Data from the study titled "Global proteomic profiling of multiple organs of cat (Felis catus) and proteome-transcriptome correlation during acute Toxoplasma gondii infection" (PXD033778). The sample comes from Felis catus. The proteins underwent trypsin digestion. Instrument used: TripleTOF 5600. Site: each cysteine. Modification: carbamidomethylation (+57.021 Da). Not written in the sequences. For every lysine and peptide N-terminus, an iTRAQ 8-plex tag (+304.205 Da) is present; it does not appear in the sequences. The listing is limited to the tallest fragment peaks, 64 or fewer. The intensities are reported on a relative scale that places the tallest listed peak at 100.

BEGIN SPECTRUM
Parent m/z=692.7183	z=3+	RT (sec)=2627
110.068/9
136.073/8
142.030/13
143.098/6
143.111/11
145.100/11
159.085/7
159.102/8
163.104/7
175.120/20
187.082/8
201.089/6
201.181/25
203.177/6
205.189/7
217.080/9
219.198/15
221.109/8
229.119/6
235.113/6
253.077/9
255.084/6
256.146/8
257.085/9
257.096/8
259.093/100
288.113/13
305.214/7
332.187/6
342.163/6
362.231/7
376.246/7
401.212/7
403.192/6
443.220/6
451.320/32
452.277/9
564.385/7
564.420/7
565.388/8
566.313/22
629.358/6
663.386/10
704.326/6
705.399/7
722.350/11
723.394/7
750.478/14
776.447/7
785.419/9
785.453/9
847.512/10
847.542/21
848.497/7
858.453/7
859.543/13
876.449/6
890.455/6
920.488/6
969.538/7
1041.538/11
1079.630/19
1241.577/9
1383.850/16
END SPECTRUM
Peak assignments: y1 at 175.120, b1 at 452.277, b2 at 566.313, b3 at 663.386, b4 at 776.447, y7 at 785.419, b5-NH3 at 890.455, y9 at 969.538
ID: FNPIMVTLAPNIQTGR
Confidence: 90%
Mods: only the fixed ones
Molecular formula: C86[13C]7H154N25[15N]O25S
Calculated monoisotopic mass: 2075.1504 Da
Bonds covered: 7 of 15
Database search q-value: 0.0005
Source protein: TGF-beta activated kinase 1 (MAP3K7) binding protein 2 (TAB2, A0ABI7XGU0)
Organism: Felis catus
Neutral mass: 2075.133 Da